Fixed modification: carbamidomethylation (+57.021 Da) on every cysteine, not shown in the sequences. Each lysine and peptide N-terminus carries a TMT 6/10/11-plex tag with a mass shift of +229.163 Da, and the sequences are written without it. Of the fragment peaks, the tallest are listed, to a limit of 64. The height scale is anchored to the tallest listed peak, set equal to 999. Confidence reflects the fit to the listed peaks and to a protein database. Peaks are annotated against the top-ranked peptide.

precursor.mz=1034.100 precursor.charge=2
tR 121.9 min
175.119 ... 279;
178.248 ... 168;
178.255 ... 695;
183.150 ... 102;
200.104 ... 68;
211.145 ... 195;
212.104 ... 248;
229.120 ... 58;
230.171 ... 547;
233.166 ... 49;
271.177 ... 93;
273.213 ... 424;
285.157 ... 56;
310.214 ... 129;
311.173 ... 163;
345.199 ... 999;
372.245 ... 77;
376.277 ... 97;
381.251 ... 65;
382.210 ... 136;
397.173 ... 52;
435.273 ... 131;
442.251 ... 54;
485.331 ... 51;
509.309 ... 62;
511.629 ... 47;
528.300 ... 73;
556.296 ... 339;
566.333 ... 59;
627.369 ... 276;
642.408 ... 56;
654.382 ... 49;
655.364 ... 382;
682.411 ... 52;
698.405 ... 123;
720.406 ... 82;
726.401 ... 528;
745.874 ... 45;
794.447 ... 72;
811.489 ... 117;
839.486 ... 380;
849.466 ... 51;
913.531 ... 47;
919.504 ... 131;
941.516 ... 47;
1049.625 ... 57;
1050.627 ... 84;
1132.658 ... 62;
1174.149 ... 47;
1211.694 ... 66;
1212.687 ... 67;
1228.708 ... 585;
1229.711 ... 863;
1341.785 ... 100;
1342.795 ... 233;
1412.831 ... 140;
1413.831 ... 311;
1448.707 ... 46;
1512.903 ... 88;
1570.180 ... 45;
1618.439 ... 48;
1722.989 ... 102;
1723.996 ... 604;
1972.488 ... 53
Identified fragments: 175.119 y1+, 183.150 internal LP-CO, 200.104 internal AQ, 211.145 internal LP, 212.104 internal PN, 229.120 internal VE, 230.171 tag ion, 271.177 y2-NH3+, 285.157 internal NVA, 310.214 internal PLV, 311.173 internal PNV, 345.199 b1+, 381.251 internal VALP, 382.210 internal PNVA, 435.273 y3+, 442.251 b2+, 509.309 internal PLVAQ, 528.300 a3+, 556.296 b3+, 566.333 y10++, 627.369 a4+, 655.364 b4+, 698.405 y13-NH3++, 720.406 y6+, 726.401 b5+, 811.489 a6+, 839.486 b6+, 919.504 y8+, 1049.625 b8+, 1211.694 y11-NH3+, 1212.687 y11-NH3+ iso1, 1228.708 y11+, 1229.711 y11+ iso1, 1341.785 y12+, 1412.831 y13+, 1722.989 y16+
Candidate peptides:
1. DPNVALPLVAQGVEFLR (prob. 99%)
Modified residues: only the fixed ones; Molecular formula: C92[13C]4H156N23[15N]O26; Calculated mass: 2066.1727 Da; Matched intensity: 68%; Backbone bonds with an ion: 12 of 16; Taxon: Desulfitobacterium hafniense; Observed mass: 2066.185 Da; Residues whose order the peaks leave open: A10-Q11, G12-E14, F15-L16

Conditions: The specimen is from Desulfitobacterium hafniense DCB-2. Conditions of this sample: strain: DCB-2; material: cells; extract: OFF-Gel peptide fraction; fraction: 01. The digestion used trypsin. Which instrument and fragmentation? Orbitrap Fusion Lumos and HCD.